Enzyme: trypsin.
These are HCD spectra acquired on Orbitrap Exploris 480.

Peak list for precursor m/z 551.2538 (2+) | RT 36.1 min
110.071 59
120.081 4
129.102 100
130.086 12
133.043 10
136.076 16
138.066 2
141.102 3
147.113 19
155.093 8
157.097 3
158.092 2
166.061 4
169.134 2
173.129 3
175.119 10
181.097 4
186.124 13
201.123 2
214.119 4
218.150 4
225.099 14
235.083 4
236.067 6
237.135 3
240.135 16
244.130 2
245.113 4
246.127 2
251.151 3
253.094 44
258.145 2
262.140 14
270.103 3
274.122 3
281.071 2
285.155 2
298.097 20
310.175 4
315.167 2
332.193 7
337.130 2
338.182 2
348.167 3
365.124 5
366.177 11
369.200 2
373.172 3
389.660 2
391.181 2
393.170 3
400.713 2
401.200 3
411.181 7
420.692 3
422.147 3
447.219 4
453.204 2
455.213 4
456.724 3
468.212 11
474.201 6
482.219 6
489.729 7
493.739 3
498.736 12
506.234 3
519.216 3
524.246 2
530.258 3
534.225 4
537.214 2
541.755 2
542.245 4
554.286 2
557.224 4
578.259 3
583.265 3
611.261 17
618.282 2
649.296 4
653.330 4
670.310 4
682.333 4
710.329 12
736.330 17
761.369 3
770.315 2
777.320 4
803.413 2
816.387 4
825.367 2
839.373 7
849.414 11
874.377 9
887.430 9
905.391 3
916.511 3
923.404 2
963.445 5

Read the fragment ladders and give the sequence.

The precursor appears at m/z 551.2538 with charge 2+; its neutral mass is 1100.493 Da.

y series, C-terminal residue first, counted from water plus a proton (19.018):
y1 147.113: +128.095 = K
y2 218.150: +71.037 = A
y3 332.193: +114.043 = N
y4 447.219: +115.026 = D
y5 578.259: +131.040 = M
y6 649.296: +71.037 = A
y7 736.330: +87.034 = S
y8 849.414: +113.084 = L/I
MH+ - last y ion: 252.09 = possibly D + H

b ladder (N-terminus first), start = proton (1.007):
b2 253.094: +252.087 = possibly D + H
b3 366.177: +113.083 = L/I
b5 524.246: +158.069 = possibly A + S, or G + T
b7 770.315: +246.069 = possibly D + M
The gap from the last b ion to the whole peptide (MH+, less water) is 313.17, which corresponds to a gap, not read here

What the steps support is <gap 252.087>LSAMDNAK; they leave the rest open. L = Leu or Ile.

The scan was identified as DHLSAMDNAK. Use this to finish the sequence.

DH accounts for the 252.087 gap (calc. 252.086).
Whole peptide: calculated 1100.492 Da, measured 1100.493.

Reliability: confident
Fragment matches:
  110.07 imm(H)
  129.10 y1-H2O
  130.09 y1-NH3
  147.11 y1
  201.12 y2-NH3
  218.15 y2
  225.10 a2
  235.08 b2-H2O
  253.09 b2
  315.17 y3-NH3
  332.19 y3
  338.18 a3
  348.17 b3-H2O
  366.18 b3
  447.22 y4
  493.74 y9(2+)
  506.23 b5-H2O
  524.25 b5
  542.25 precursor-H2O(2+)
  578.26 y5
  649.30 y6
  736.33 y7
  770.32 b7
  849.41 y8
Likely interfering peptide: M[Oxidation]PHHVC[Carbamidomethyl]PSC[Carbamidomethyl]GYYK (3+), giving y2 310.18, b4 519.22, y4 530.26, b5 618.28, y6 777.32, y7 874.38